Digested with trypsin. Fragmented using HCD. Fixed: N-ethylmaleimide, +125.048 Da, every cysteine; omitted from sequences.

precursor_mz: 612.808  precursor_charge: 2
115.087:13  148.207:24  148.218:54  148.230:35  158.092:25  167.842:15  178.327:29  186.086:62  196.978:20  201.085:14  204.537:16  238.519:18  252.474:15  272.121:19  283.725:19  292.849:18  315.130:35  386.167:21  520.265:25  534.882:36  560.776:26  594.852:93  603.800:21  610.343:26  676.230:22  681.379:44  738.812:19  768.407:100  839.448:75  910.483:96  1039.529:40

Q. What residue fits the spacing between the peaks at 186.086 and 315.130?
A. The gap comes to 129.044. The residue that fits is glutamate (E), residue mass 129.043.

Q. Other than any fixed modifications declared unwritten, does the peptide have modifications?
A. No modification to report.

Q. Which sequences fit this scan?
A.
#1 NAEAASAVAAGHR, probability 99%

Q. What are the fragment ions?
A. 610.343 = y6 | 681.379 = y7 | 768.407 = y8 | 839.448 = y9 | 910.483 = y10 | 1039.529 = y11 | 520.265 = y11(2+) | 186.086 = b2 | 315.130 = b3 | 386.167 = b4 | 158.092 = a2 | 603.800 = parent-18(2+)

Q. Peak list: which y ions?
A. y6, y7, y8, y9, y10 and y11.

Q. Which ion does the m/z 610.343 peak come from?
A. The m/z 610.343 peak is y6, meaning the last 6 residues (VAAGHR), charge 1+.

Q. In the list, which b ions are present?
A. b2, b3 and b4.

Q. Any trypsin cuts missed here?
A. No.